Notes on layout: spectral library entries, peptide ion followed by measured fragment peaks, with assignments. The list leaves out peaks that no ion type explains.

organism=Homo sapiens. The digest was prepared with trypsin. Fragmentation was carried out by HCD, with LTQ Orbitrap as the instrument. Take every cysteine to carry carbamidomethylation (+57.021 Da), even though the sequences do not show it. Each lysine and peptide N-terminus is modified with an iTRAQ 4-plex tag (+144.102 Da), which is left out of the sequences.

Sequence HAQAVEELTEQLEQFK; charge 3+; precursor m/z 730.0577
120.081 : 12.1 = imm F
231.097 : 5.6 = internal TE
241.082 : 13.4 = internal EE-H2O
241.138 : 7.4 = b3++
259.093 : 6.3 = internal EE
276.655 : 10.7 = b4++
282.172 : 8.5 = b1
291.218 : 69.1 = y1
353.208 : 5.6 = b2
438.287 : 100.0 = y2
481.268 : 33.4 = b3
548.335 : 17.8 = y3-H2O
549.318 : 38.3 = y3-NH3
552.304 : 52.8 = b4
566.344 : 7.6 = y3
618.318 : 4.6 = b10-NH3++
623.376 : 5.4 = a5
651.373 : 44.2 = b5
677.378 : 16.5 = y4-H2O
695.388 : 43.3 = y4
780.415 : 24.0 = b6
808.474 : 10.3 = y5
909.456 : 12.5 = b7
Confidence: 99%